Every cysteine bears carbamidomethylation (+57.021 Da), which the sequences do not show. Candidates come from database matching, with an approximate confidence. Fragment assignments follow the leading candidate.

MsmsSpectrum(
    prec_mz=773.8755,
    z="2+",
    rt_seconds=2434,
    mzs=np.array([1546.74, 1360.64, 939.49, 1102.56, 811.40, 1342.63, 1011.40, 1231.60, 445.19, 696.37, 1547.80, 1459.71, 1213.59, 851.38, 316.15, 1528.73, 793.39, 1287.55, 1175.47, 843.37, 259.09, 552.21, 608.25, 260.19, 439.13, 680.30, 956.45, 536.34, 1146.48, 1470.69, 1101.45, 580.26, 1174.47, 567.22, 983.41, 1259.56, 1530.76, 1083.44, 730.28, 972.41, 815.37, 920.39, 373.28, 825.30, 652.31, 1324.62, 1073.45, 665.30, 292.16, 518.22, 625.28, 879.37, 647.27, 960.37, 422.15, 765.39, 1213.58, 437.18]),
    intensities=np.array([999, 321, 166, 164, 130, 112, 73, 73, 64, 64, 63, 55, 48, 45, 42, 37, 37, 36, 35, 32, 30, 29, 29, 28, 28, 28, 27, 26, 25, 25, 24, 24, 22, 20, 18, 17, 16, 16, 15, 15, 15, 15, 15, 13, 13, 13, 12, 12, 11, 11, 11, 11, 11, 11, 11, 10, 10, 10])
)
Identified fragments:
- y2 +LK, 260.19
- y3 +L, 373.28
- y4 +Y, 536.34
- y5 +C, 696.37
- y6 +D, 811.40
- y7 +K, 939.49
- y8 +Y, 1102.56
- y9 +E, 1231.60
- y10 +E, 1360.64
- y11 +V, 1459.71
- b3 +SVE, 316.15
- b4 +E, 445.19
- b5 +Y, 608.25
- b7 +KD, 851.38
- b8 +C, 1011.40
- b9 +Y, 1174.47
- b10 +L, 1287.55
- y6-H2O, 793.39
- y9-H2O, 1213.59
- y10-H2O, 1342.63
- a5, 580.26
- a8, 983.41
- a9, 1146.48
- a10, 1259.56
- precursor, 1546.74
- EE internal, 259.09
- YK internal, 292.16
- EEY internal, 422.15
- CYL internal, 437.18
- DCY internal, 439.13
- DCYL internal, 552.21
- YKDC internal, 567.22
Candidate: SVEEYKDCYLLK
How sure: almost certain, 99%
Also possible: none found
PTMs: only the fixed ones
Monoisotopic mass: 1545.7385 Da
Matched intensity: 85%
Cleavages seen: 10 of 11
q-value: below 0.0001
Measured neutral mass: 1545.736 Da

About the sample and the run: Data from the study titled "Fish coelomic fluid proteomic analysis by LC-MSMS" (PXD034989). The digest was prepared with trypsin. The mass spectrometer was timsTOF Pro.